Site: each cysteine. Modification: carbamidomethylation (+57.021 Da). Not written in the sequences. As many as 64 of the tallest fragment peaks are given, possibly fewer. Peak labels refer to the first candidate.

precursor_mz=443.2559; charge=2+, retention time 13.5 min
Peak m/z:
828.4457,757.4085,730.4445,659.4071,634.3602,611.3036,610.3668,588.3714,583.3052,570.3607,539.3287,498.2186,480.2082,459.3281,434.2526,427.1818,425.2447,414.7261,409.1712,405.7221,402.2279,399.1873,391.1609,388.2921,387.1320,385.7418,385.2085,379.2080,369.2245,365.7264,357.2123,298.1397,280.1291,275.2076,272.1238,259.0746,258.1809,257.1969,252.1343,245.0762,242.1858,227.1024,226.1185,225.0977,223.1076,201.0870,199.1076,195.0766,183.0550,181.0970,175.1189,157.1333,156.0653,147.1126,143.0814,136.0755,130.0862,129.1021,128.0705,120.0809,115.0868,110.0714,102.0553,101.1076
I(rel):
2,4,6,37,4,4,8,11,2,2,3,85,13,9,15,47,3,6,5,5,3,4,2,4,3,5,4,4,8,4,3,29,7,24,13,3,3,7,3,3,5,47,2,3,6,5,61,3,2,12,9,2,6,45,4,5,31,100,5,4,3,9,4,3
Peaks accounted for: 101.1076 (imm(K)), 102.0553 (imm(E)), 129.1021 (y1-H2O+), 130.0862 (y1-NH3+), 147.1126 (y1+), 199.1076 (a2+), 201.0870 (int. AE), 227.1024 (b2+), 242.1858 (int. LK), 257.1969 (y2-H2O+), 258.1809 (y2-NH3+), 272.1238 (int. AEA), 275.2076 (y2+), 280.1291 (b3-H2O+), 298.1397 (b3+), 385.2085 (int. AEAL), 388.2921 (y3+), 399.1873 (a4+), 409.1712 (b4-H2O+), 427.1818 (b4+), 434.2526 (parent-H2O++), 459.3281 (y4+), 480.2082 (b5-H2O+), 498.2186 (b5+), 570.3607 (y5-H2O+), 583.3052 (a6+), 588.3714 (y5+), 611.3036 (b6+), 659.4071 (y6+)
Matches:
  [Acetyl]-PSAEALKK | 0.65
  [Acetyl]-PSAEAKLK | 0.05
  anything else | 0.30
Two adjacent residues could be the other way round.
Observed mass: 884.497 Da

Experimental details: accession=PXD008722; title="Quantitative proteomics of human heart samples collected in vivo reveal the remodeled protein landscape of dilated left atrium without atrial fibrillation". Sample: Homo sapiens. Cleavage enzyme: trypsin. Fragmentation by HCD; spectra measured on Q Exactive.